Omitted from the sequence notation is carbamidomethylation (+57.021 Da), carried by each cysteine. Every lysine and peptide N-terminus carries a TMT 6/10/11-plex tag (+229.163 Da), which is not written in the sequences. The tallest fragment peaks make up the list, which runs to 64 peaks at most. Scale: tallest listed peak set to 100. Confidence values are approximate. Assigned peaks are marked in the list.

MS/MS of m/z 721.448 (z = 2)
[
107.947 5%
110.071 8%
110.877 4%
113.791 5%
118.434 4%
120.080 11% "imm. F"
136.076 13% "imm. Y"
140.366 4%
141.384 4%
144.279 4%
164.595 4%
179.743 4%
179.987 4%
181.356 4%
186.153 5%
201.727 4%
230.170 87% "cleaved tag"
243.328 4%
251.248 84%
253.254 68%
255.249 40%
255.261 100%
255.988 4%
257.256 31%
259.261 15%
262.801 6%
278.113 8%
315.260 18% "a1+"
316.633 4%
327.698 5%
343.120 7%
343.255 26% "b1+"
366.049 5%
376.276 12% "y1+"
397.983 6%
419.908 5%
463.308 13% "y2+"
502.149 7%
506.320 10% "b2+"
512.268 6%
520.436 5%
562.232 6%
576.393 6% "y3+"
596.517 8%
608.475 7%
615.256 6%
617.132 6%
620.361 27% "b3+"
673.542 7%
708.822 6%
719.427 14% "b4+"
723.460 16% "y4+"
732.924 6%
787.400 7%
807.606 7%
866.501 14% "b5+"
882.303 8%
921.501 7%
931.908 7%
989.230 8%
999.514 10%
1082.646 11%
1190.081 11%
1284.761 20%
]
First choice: IYNVFLSK (0.99)
Elemental formula: C64[13C]8H114N12[15N]2O16
Calculated mass: 1440.8746 Da
Protein's organism: Mytilus galloprovincialis
Neutral mass: 1440.881 Da

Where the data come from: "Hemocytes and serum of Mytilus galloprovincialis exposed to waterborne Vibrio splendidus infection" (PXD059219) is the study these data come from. The sample derives from Mytilus galloprovincialis. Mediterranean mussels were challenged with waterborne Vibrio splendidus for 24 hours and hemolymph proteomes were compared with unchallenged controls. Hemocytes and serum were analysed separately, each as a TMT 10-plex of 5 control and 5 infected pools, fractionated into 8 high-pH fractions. Recorded for this sample: run type: fraction series; material: hemocytes; tmt mix: 5 control and 5 Vibrio splendidus infected pools; fraction: high pH fraction 8. Digestion enzyme: trypsin. The mass spectrometer used for acquisition was LTQ Orbitrap Elite.